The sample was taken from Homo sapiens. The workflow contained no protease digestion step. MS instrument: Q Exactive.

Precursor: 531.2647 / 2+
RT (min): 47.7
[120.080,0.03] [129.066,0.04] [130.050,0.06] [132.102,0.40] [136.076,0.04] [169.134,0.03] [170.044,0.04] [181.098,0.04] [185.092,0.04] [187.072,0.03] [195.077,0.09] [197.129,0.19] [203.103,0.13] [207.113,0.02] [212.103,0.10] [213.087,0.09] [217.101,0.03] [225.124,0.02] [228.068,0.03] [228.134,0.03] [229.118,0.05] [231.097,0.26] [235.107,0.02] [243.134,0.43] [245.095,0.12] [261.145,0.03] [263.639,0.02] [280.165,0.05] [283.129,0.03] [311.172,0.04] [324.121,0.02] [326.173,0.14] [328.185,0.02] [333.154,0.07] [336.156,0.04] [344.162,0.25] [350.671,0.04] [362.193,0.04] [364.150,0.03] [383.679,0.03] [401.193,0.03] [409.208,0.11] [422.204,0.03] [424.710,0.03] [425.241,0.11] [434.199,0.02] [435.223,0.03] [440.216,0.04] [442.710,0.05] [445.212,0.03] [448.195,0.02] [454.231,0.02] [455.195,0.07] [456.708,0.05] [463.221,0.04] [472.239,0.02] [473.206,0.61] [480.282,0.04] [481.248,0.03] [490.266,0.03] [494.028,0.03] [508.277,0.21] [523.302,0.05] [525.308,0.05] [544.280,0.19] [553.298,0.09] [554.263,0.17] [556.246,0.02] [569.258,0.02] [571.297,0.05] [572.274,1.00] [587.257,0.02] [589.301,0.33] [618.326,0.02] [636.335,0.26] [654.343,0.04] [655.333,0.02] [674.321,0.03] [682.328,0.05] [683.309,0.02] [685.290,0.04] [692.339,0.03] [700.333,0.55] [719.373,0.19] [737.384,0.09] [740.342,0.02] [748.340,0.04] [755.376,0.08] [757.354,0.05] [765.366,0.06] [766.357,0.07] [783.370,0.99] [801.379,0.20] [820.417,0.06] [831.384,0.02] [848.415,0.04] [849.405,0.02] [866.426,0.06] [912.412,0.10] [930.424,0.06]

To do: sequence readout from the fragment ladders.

The neutral mass of the precursor (m/z 531.2647, 2+) is 1060.515 Da.

Take water plus a proton (19.018) as the start and read the y series from the C-terminus:
y1 132.102: +113.084 = L/I
y2 261.145: +129.043 = E
y3 362.193: +101.048 = T
Whole peptide (MH+) minus the last y ion: 699.33 = a gap of unknown composition

b ladder (N-terminus first), start = proton (1.007):
b2 245.095: +244.088 = possibly D + E, or M(+15.99) + P
b3 344.162: +99.067 = V
b4 473.206: +129.044 = E
b5 572.274: +99.068 = V
b6 700.333: +128.059 = Q
b7 801.379: +101.046 = T
b8 930.424: +129.045 = E
From the last b ion up to MH+ less water: 113.09 = L/I

The steps fix [gap 244.088]VEVQTEL, where a mass stands for residues that they leave open. Leu and Ile weigh the same, so both are written L.

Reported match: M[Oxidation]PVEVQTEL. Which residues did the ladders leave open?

244.088 Da is M[Oxidation]P, whose residues add up to 244.088.
Whole peptide: calculated 1060.511 Da, measured 1060.515.

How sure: good
Interpreted peaks: 132.102 is y1, 169.134 is PV-CO internal, 181.098 is b2-CH4SO, 197.129 is PV internal, 203.103 is TE-CO internal, 213.087 is TE-H2O internal, 217.101 is a2, 228.134 is VQ internal, 229.118 is VE internal, 231.097 is TE internal, 243.134 is y2-H2O, 245.095 is b2, 261.145 is y2, 280.165 is b3-CH4SO, 326.173 is PVE internal, 328.185 is VEV internal, 344.162 is b3, 362.193 is y3, 409.208 is b4-CH4SO, 425.241 is PVEV internal, 445.212 is a4, 455.195 is b4-H2O, 472.239 is y4-H2O, 473.206 is b4, 508.277 is b5-CH4SO, 544.280 is a5, 553.298 is PVEVQ internal, 554.263 is b5-H2O, 572.274 is b5, 636.335 is b6-CH4SO, 654.343 is PVEVQT internal, 682.328 is b6-H2O, 683.309 is b6-NH3, 700.333 is b6, 737.384 is b7-CH4SO, 783.370 is b7-H2O, 801.379 is b7, 866.426 is b8-CH4SO, 912.412 is b8-H2O, 930.424 is b8